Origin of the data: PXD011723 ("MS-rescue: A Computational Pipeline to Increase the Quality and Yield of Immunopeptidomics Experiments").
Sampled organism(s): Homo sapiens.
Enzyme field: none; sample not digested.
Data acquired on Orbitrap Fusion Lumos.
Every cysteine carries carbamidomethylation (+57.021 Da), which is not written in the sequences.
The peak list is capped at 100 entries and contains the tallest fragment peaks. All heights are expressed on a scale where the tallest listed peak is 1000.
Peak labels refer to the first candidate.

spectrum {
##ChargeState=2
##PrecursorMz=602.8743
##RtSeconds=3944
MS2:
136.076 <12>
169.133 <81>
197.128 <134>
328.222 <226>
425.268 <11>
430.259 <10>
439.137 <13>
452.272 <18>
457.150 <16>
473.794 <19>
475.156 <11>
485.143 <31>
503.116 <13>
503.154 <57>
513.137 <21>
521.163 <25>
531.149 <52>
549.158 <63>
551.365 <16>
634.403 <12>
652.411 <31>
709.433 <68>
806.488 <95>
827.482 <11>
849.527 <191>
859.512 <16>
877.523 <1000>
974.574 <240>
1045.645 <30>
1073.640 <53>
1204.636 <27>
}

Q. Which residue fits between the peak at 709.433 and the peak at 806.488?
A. Subtraction gives 97.055, which matches the residue mass of proline (P) (97.053).

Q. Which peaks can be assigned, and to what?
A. 328.222 is y(3), 551.365 is b(5), 652.411 is b(6), 709.433 is b(7), 806.488 is b(8), 877.523 is b(9), 974.574 is b(10), 1073.640 is b(11), 634.403 is b(6)-H2O, 859.512 is b(9)-H2O, 430.259 is b(9)-H2O++, 849.527 is a(9), 1045.645 is a(11), 169.133 is internal PV-CO, 197.128 is internal PV

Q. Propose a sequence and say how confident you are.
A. APRIITGPAPVL
Posterior probability: 99%